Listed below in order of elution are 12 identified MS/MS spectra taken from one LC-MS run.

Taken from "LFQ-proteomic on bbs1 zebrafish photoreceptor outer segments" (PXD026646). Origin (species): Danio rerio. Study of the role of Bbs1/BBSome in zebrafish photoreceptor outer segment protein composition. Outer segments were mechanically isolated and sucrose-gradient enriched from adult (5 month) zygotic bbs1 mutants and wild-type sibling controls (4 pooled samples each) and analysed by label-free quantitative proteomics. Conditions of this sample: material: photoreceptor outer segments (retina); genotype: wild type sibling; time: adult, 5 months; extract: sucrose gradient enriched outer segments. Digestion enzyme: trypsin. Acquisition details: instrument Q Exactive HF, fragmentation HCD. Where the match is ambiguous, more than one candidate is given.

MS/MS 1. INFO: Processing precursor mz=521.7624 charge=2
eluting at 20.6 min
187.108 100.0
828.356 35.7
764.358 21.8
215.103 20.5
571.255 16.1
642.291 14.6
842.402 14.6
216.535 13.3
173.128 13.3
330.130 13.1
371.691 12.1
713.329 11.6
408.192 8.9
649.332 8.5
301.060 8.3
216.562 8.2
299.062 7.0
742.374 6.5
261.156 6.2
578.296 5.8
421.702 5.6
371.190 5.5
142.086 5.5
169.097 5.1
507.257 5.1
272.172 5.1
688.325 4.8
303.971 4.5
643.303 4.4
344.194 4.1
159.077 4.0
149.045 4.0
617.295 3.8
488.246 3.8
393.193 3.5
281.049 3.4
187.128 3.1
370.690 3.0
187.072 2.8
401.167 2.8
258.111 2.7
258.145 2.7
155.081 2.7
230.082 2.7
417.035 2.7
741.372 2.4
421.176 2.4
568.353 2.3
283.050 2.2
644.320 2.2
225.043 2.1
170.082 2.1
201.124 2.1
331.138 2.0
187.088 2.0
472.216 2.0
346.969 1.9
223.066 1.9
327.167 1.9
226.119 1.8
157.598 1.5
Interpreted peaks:
m/z 272.172: y2 +PR
m/z 488.246: y4 +SE
m/z 617.295: y5 +E
m/z 688.325: y6 +A
m/z 393.193: y7^2 +P
m/z 842.402: y8 +G
m/z 421.702: y8^2
m/z 201.124: b2 +TV
m/z 258.145: b3 +G
m/z 173.128: a2
Rank 1: TVGPAESEPR
Confidence: 0.90
Runners-up: n/a
Mods: none
Theoretical neutral mass: 1041.5091 Da
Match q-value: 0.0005
From protein: Receptor expression-enhancing protein 6 (reep6, Q66IF1)
Position in protein: 186-195
Organism: Danio rerio
Likely also present: DVDAAYM[Oxidation]NK [z=2] - b2 215.103, y2 261.156, b3 330.130, b4 401.167, y3 408.192, y4 571.255, y5 642.291, y6 713.329, y7 828.356

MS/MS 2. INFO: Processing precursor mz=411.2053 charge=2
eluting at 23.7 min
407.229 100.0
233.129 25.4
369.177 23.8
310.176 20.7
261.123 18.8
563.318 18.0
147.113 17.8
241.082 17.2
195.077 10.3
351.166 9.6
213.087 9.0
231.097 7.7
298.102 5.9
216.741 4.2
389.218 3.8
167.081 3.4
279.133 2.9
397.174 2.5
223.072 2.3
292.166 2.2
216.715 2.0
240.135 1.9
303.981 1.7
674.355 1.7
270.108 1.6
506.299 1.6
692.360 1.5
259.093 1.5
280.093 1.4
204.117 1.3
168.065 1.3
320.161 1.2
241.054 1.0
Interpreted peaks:
m/z 147.113: y1 +K
m/z 310.176: y2 +Y
m/z 407.229: y3 +P
m/z 506.299: y4 +V
m/z 563.318: y5 +G
m/z 692.360: y6 +E
m/z 259.093: b2 +EE
m/z 292.166: y2-H2O
m/z 389.218: y3-H2O
m/z 674.355: y6-H2O
m/z 241.082: b2-H2O
m/z 298.102: b3-H2O
m/z 397.174: b4-H2O
m/z 231.097: a2
m/z 233.129: int PY-CO
m/z 261.123: int PY
Rank 1: EEGVPYK
Confidence: 0.99
Runners-up: n/a
Mods: none
Theoretical neutral mass: 820.3967 Da
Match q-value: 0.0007
From protein: Dihydrolipoyl dehydrogenase (dldh, Q803L1)
Position in protein: 409-415
Organism: Danio rerio

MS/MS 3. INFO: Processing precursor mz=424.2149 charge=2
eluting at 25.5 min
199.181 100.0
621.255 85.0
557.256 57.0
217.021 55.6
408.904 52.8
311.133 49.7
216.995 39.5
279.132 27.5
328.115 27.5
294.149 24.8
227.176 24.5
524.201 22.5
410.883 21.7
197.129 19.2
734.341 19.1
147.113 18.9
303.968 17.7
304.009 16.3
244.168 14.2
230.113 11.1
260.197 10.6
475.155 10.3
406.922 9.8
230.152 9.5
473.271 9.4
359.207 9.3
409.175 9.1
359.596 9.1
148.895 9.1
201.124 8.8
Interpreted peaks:
m/z 147.113: y1 +K
m/z 294.149: y2 +M[Oxidation]
m/z 409.175: y3 +D
m/z 524.201: y4 +D
m/z 621.255: y5 +P
m/z 311.133: y5^2
m/z 734.341: y6 +L
m/z 227.176: b2 +LL
m/z 230.152: y2-CH4SO
m/z 557.256: y5-CH4SO
m/z 279.132: y5-CH4SO^2
m/z 199.181: a2
m/z 328.115: int PDD
Rank 1: LLPDDM[Oxidation]K
Confidence: 0.99
Runners-up: n/a
Mods: oxidation on M6
Theoretical neutral mass: 846.4157 Da
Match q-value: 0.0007

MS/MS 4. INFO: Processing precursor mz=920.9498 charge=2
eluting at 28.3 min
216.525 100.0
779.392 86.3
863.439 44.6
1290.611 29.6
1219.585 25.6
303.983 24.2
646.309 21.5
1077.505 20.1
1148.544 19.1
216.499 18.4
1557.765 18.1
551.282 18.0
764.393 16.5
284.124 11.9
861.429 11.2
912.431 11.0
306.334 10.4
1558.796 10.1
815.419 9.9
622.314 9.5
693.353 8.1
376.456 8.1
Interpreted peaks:
m/z 646.309: y6
m/z 861.429: y8 +SK
m/z 1077.505: y10 +SE
m/z 1148.544: y11 +A
m/z 1219.585: y12 +A
m/z 1290.611: y13 +A
m/z 1557.765: y16 +PAV
m/z 779.392: y16^2
m/z 863.439: y18^2 +PA
m/z 284.124: b3 +DPA
m/z 551.282: b6 +PAV
m/z 622.314: b7 +A
m/z 693.353: b8 +A
m/z 764.393: b9 +A
m/z 912.431: parent-NH3^2
Rank 1: DPAPAVAAASESKPDAESK
Confidence: 0.90
Runners-up: n/a
Mods: none
Theoretical neutral mass: 1839.8850 Da
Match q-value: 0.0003
From protein: Brain acid soluble protein 1 homolog (basp1, Q1RM09)
Position in protein: 145-163
Organism: Danio rerio

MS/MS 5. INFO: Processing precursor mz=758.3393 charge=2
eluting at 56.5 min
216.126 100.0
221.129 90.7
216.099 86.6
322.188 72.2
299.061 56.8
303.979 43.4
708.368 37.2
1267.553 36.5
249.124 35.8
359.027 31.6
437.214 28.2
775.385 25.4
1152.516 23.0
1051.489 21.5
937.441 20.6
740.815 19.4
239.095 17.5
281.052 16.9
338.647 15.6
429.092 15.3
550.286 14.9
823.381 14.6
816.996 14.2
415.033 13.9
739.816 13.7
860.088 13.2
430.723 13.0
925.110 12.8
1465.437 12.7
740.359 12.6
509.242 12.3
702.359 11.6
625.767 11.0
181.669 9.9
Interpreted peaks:
m/z 322.188: y2 +FR
m/z 437.214: y3 +D
m/z 708.368: y6 +GTI
m/z 937.441: y8 +ND
m/z 1051.489: y9 +N
m/z 1152.516: y10 +T
m/z 1267.553: y11 +D
m/z 249.124: b2 +TF
m/z 625.767: y11-NH3^2
m/z 221.129: a2
m/z 216.099: int TN
Rank 1: TFDTNNDGTIDFR
Confidence: 0.99
Runners-up: n/a
Mods: none
Theoretical neutral mass: 1514.6638 Da
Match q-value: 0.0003
From protein: Neuron-specific calcium-binding protein hippocalcin isoform X1 (hpca, A0AC58HXN6)
Position in protein: 71-83
Organism: Danio rerio

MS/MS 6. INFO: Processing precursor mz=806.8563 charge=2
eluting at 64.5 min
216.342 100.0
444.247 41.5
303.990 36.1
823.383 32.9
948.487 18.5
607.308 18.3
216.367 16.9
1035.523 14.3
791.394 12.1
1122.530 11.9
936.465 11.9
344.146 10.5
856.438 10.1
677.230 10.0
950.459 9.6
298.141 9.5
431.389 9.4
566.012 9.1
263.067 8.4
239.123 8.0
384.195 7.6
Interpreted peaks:
m/z 444.247: y4
m/z 607.308: y5 +Y
m/z 823.383: y7 +SE
m/z 936.465: y8 +L
m/z 1122.530: y10 +DA
m/z 344.146: b3 +DDL
m/z 298.141: int PEA
Rank 1: DDLM[Oxidation]DALSEYPEAK
Confidence: 0.90
Runners-up: n/a
Mods: oxidation on M4
Theoretical neutral mass: 1611.6974 Da
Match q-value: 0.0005
From protein: Cyclic nucleotide-gated channel alpha-3 (cnga3b, A0A8M1RJV4)
Position in protein: 613-626
Organism: Danio rerio

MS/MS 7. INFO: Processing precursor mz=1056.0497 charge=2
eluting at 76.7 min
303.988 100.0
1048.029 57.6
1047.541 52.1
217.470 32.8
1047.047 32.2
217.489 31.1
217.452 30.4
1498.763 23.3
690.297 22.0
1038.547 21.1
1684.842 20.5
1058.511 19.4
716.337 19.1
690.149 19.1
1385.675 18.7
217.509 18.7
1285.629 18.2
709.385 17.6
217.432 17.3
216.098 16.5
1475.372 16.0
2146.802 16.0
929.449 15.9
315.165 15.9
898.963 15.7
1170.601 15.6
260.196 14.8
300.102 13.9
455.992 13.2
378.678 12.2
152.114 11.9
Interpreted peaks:
m/z 260.196: y2 +LK
m/z 716.337: y6
m/z 929.449: y8 +NV
m/z 1385.675: y12
m/z 1498.763: y13 +L
m/z 898.963: y16^2 +LGQ
m/z 216.098: b2 +QS
m/z 315.165: b3 +V
m/z 709.385: b7-NH3
m/z 1047.047: parent-H2O^2
m/z 1047.541: parent-NH3^2
Rank 1: QSVLGQLTNIQNVDM[Oxidation]GHLK
Confidence: 0.90
Runners-up: n/a
Mods: oxidation on M15
Theoretical neutral mass: 2110.0841 Da
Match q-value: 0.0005
From protein: Complexin-3b (cplx3b, D2K290)
Position in protein: 118-136
Organism: Danio rerio

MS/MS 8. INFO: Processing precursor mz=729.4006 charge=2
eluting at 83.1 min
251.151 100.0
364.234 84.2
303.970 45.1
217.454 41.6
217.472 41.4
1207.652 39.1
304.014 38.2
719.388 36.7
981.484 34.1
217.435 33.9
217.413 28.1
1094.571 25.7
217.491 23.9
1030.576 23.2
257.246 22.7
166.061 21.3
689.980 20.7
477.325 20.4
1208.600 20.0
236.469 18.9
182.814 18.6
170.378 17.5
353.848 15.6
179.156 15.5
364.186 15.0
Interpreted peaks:
m/z 719.388: y7
m/z 981.484: y9 +FD
m/z 1094.571: y10 +I
m/z 1207.652: y11 +L
m/z 251.151: b2 +LH
m/z 364.234: b3 +L
m/z 1030.576: y10-CH4SO
Rank 1: LHLIFDGIGAM[Oxidation]VR
Confidence: 0.90
Runners-up: n/a
Mods: oxidation on M11
Theoretical neutral mass: 1456.7861 Da
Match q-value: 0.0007
From protein: Glutamine amidotransferase-like class 1 domain-containing protein 3, mitochondrial (gatd3, F1QCN0)
Position in protein: 242-254
Organism: Danio rerio

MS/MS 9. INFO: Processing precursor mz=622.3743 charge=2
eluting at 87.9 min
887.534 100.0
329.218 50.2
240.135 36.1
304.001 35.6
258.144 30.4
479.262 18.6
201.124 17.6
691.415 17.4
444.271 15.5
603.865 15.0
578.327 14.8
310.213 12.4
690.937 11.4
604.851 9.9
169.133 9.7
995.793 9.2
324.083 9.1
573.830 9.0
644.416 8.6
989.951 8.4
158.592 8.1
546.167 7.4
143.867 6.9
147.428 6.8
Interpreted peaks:
m/z 479.262: y4
m/z 578.327: y5 +V
m/z 691.415: y6 +L
m/z 887.534: y8 +PV
m/z 444.271: y8^2
m/z 201.124: b2 +LS
m/z 258.144: b3 +G
m/z 240.135: b3-H2O
m/z 310.213: int PVL
Rank 1: LSGVPVLVFANK
Confidence: 0.99
Runners-up: n/a
Mods: none
Theoretical neutral mass: 1242.7336 Da
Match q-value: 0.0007
From protein: ADP-ribosylation factor-like protein 3 (arl3, Q1MTE5)
Position in protein: 116-127
Organism: Danio rerio

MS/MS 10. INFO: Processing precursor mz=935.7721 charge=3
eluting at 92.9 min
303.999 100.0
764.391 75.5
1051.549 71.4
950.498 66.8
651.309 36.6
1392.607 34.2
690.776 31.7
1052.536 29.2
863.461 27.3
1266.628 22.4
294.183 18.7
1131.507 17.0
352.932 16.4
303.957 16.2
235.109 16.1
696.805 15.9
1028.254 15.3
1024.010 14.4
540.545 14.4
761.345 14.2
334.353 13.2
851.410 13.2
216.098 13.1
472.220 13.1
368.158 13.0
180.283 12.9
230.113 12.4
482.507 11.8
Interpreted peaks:
m/z 294.183: y2 +FK
m/z 651.309: y5 +NNE
m/z 764.391: y6 +L
m/z 863.461: y7 +V
m/z 950.498: y8 +S
m/z 1051.549: y9 +T
m/z 1266.628: y11 +SQ
m/z 1392.607: b13
m/z 696.805: b13^2
m/z 761.345: b14-H2O^2
m/z 216.098: int SQ
m/z 230.113: int QT
m/z 235.109: int SF
Rank 1: SSSFSPVHFDSVDFSQTSVLNNEFK
Confidence: 0.90
Runners-up: n/a
Mods: none
Theoretical neutral mass: 2804.2930 Da
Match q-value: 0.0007
From protein: Internexin neuronal intermediate filament protein, alpha a (inaa, A2ATX5)
Position in protein: 64-88
Organism: Danio rerio

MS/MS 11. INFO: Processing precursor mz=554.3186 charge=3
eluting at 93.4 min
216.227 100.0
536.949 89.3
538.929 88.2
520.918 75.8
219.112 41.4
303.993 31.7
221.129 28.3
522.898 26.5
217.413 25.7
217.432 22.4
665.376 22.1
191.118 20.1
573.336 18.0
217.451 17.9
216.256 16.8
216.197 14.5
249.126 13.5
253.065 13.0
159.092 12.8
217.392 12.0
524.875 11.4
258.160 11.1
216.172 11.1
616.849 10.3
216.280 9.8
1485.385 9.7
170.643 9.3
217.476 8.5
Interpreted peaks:
m/z 573.336: y11^2
m/z 616.849: y12^2 +S
m/z 665.376: y13^2 +P
m/z 219.112: b2 +FA
m/z 191.118: a2
Rank 1: FALPSPEHVLGLPVGK
Confidence: 0.90
Runners-up: n/a
Mods: none
Theoretical neutral mass: 1659.9348 Da
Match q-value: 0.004
From protein: NADH-cytochrome b5 reductase (cyb5r1, Q7ZVF8)
Position in protein: 65-80
Organism: Danio rerio

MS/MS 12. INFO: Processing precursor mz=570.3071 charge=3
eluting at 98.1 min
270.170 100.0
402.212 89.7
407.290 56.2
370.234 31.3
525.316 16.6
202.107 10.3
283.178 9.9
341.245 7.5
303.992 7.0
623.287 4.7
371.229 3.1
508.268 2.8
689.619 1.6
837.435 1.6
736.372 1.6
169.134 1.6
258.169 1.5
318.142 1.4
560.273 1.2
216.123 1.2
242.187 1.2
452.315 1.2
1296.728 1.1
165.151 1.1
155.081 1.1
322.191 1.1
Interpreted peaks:
m/z 322.191: y2 +FR
m/z 508.268: y3 +W
m/z 623.287: y4 +D
m/z 736.372: y5 +L
m/z 837.435: y6 +T
m/z 242.187: b2 +LK
Rank 1: LKPGYLEATLDWFR
Confidence: 0.90
Runners-up: n/a
Mods: none
Theoretical neutral mass: 1707.8984 Da
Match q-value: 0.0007
From protein: inorganic diphosphatase (ppa1a, Q6PC11)
Position in protein: 179-192
Organism: Danio rerio